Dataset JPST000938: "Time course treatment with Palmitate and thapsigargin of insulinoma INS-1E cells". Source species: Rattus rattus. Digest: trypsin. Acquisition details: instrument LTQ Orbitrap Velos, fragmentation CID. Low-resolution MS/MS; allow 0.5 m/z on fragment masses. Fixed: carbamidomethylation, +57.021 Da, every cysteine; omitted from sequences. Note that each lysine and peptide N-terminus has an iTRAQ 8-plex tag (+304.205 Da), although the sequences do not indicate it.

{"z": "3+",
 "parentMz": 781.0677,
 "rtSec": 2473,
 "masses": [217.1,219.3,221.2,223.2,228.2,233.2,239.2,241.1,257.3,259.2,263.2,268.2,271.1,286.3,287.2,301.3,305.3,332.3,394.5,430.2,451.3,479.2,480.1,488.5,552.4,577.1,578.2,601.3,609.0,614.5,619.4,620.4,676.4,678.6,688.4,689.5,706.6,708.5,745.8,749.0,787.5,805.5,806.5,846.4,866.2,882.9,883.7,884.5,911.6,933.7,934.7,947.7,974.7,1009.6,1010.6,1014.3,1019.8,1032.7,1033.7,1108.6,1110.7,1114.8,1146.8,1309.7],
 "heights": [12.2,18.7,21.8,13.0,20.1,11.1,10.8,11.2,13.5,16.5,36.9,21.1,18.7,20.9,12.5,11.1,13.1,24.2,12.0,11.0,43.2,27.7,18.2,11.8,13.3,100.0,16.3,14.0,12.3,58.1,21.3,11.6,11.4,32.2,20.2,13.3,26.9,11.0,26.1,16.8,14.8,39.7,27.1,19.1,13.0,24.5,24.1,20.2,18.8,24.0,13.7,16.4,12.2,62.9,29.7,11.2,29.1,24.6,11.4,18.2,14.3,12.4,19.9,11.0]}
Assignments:
y2-H3PO4	217.1
y3-H3PO4	332.3
y3	430.2
y4-H3PO4	479.2
y4	577.1
y4 13C	578.2
b4	619.4
b5	706.6
b6-H2O	787.5
b6	805.5
y5-H3PO4	911.6
b7	933.7
b7 13C	934.7
b13-H2O^2	947.7
y5	1009.6
y5 13C	1010.6
b14^2	1014.3
b8	1032.7
b8 13C	1033.7
y6	1108.6
b9	1146.8
y8	1309.7
Rank 1: GGSISVQVNSVKFDS[+79.9663]E
Posterior probability: 0.98
Modified residues: phosphorylation on S15 | Chemical formula: C84[13C]14H162N25[15N]2O36P | Mass error: -0.5 ppm | Intensity explained: 41%